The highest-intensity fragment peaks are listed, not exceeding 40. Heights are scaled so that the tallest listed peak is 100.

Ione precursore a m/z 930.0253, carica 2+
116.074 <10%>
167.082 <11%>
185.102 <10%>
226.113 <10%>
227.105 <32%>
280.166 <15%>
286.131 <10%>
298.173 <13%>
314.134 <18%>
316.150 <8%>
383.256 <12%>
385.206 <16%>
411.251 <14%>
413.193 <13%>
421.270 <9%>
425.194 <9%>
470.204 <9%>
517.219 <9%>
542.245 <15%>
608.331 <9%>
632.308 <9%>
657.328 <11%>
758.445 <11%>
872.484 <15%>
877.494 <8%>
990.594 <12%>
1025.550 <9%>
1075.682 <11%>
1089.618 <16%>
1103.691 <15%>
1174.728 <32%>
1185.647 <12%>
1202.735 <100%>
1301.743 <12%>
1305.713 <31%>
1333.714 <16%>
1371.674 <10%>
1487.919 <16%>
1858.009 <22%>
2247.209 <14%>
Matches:
#1 LPSIFYLRIVPSEVEP 0.99
PTMs: none; Chemical formula: C89H139N19O24; Error: +6.5 ppm; Matched intensity: 48%; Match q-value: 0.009; Protein match: Sodium-coupled neutral amino acid transporter 5 (SLC38A5, Q8WUX1); Species: Homo sapiens; Neutral mass: 1858.036 Da; Order not shown by the fragments: L1-S3, Y6-L7, P11-E13, V14-E15
Peak assignments:
116.074 <10%> <y1>
167.082 <11%> <?>
185.102 <10%> <?>
226.113 <10%> <?>
227.105 <32%> <y2-H2O>
280.166 <15%> <b3-H2O>
286.131 <10%> <?>
298.173 <13%> <b3>
314.134 <18%> <?>
316.150 <8%> <int. SEV>
383.256 <12%> <?>
385.206 <16%> <?>
411.251 <14%> <b4>
413.193 <13%> <?>
421.270 <9%> <?>
425.194 <9%> <?>
470.204 <9%> <?>
517.219 <9%> <?>
542.245 <15%> <y5-H2O>
608.331 <9%> <?>
632.308 <9%> <?>
657.328 <11%> <y6>
758.445 <11%> <b13++>
872.484 <15%> <b15++>
877.494 <8%> <?>
990.594 <12%> <b8>
1025.550 <9%> <y9>
1075.682 <11%> <a9>
1089.618 <16%> <?>
1103.691 <15%> <b9>
1174.728 <32%> <?>
1185.647 <12%> <?>
1202.735 <100%> <b10>
1301.743 <12%> <y11>
1305.713 <31%> <?>
1333.714 <16%> <?>
1371.674 <10%> <?>
1487.919 <16%> <?>
1858.009 <22%> <?>
2247.209 <14%> <?>

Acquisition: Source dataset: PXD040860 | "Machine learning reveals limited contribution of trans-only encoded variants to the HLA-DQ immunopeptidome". Sample: Homo sapiens. Sample preparation did not include digestion with a protease. Note that the instrument was TripleTOF 5600.